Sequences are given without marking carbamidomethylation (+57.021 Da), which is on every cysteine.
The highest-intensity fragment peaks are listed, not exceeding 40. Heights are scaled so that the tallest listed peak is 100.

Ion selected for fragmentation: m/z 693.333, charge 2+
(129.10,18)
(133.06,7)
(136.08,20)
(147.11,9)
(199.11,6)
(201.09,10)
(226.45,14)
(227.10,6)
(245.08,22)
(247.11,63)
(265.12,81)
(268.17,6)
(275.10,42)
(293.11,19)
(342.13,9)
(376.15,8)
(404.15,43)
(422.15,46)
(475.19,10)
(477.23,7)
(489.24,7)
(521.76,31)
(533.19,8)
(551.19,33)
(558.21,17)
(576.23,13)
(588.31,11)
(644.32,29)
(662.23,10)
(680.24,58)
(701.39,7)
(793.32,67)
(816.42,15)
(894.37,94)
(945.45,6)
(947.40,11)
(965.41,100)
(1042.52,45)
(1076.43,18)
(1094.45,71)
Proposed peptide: EDVPEDIVANER
Assignment confidence: fairly high
Could also be: none
Modifications: none | Theoretical neutral mass: 1384.6470 Da | Share of listed intensity explained: 13% | Backbone bonds with an ion: 7 of 11 | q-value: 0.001
Peaks accounted for: y4 = 489.24, y5 = 588.31, y6 = 701.39, y7 = 816.42, y8 = 945.45, y9 = 1042.52, y9^2 = 521.76, b2 = 245.08

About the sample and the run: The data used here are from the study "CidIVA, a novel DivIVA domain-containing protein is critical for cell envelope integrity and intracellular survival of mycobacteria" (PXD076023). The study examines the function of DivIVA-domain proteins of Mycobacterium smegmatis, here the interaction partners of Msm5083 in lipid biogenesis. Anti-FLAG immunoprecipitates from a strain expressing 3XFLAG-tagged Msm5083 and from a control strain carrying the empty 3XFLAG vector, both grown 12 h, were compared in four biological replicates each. The sample: organism: Mycobacterium smegmatis; material: cell lysate immunoprecipitate; treatment: anti-FLAG pull-down; time: 12 h growth. Protein digestion was performed with trypsin. For these measurements the instrument was orbitrap and fragmentation was done by HCD.